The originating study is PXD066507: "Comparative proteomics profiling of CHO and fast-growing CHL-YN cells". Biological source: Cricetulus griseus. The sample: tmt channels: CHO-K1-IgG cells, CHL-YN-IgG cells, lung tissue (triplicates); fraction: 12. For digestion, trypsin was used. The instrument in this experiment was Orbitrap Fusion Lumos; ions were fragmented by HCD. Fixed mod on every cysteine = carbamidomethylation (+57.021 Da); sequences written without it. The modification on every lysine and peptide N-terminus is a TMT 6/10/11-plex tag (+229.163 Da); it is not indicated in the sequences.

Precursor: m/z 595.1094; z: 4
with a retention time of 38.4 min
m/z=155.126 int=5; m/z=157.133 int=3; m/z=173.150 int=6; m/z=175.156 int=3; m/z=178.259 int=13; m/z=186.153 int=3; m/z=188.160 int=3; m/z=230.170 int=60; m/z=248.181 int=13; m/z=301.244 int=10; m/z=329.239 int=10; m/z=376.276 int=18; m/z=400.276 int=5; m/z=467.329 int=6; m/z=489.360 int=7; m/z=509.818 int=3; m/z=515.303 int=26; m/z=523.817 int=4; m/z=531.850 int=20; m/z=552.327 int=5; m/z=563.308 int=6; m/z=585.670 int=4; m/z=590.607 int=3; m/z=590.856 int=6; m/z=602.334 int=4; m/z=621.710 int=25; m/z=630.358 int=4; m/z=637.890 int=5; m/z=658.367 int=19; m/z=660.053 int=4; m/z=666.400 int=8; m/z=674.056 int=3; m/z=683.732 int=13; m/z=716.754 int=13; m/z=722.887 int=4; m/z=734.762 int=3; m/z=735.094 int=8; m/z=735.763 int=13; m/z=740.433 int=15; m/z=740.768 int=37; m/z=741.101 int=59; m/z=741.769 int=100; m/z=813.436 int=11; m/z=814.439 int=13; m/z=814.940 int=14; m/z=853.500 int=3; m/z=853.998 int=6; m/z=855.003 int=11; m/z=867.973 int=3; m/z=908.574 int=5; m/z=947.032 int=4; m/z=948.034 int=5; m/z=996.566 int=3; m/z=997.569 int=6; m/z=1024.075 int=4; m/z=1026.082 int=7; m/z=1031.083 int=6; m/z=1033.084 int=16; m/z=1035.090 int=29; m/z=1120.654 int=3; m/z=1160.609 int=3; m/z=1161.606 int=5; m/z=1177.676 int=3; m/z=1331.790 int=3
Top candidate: VADSSKGPDESKIK, 0.99
Formula: C93[13C]16H185N21[15N]4O32; Calculated mass: 2376.4036 Da; Error: +2.1 ppm; Bond coverage: 10 of 13; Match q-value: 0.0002; Measured neutral mass: 2376.408 Da
Explained peaks:
m/z=155.126 int=5 id=?; m/z=157.133 int=3 id=?; m/z=173.150 int=6 id=?; m/z=175.156 int=3 id=?; m/z=178.259 int=13 id=?; m/z=186.153 int=3 id=?; m/z=188.160 int=3 id=?; m/z=230.170 int=60 id=cleaved tag; m/z=248.181 int=13 id=?; m/z=301.244 int=10 id=a1; m/z=329.239 int=10 id=b1; m/z=376.276 int=18 id=y1; m/z=400.276 int=5 id=b2; m/z=467.329 int=6 id=y4²⁺; m/z=489.360 int=7 id=y2; m/z=509.818 int=3 id=?; m/z=515.303 int=26 id=b3; m/z=523.817 int=4 id=b6²⁺; m/z=531.850 int=20 id=y5²⁺; m/z=552.327 int=5 id=b7²⁺; m/z=563.308 int=6 id=?; m/z=585.670 int=4 id=?; m/z=590.607 int=3 id=precursor-H2O⁴⁺; m/z=590.856 int=6 id=precursor-NH3⁴⁺; m/z=602.334 int=4 id=b4; m/z=621.710 int=25 id=y11³⁺; m/z=630.358 int=4 id=b12³⁺; m/z=637.890 int=5 id=y7²⁺; m/z=658.367 int=19 id=b9²⁺; m/z=660.053 int=4 id=y12³⁺; m/z=666.400 int=8 id=y8²⁺; m/z=674.056 int=3 id=?; m/z=683.732 int=13 id=y13³⁺; m/z=716.754 int=13 id=?; m/z=722.887 int=4 id=b10²⁺; m/z=734.762 int=3 id=?; m/z=735.094 int=8 id=?; m/z=735.763 int=13 id=?; m/z=740.433 int=15 id=?; m/z=740.768 int=37 id=?; m/z=741.101 int=59 id=?; m/z=741.769 int=100 id=?; m/z=813.436 int=11 id=?; m/z=814.439 int=13 id=?; m/z=814.940 int=14 id=?; m/z=853.500 int=3 id=?; m/z=853.998 int=6 id=?; m/z=855.003 int=11 id=?; m/z=867.973 int=3 id=?; m/z=908.574 int=5 id=?; m/z=947.032 int=4 id=?; m/z=948.034 int=5 id=?; m/z=996.566 int=3 id=?; m/z=997.569 int=6 id=?; m/z=1024.075 int=4 id=?; m/z=1026.082 int=7 id=?; m/z=1031.083 int=6 id=?; m/z=1033.084 int=16 id=?; m/z=1035.090 int=29 id=?; m/z=1120.654 int=3 id=?; m/z=1160.609 int=3 id=?; m/z=1161.606 int=5 id=?; m/z=1177.676 int=3 id=?; m/z=1331.790 int=3 id=y8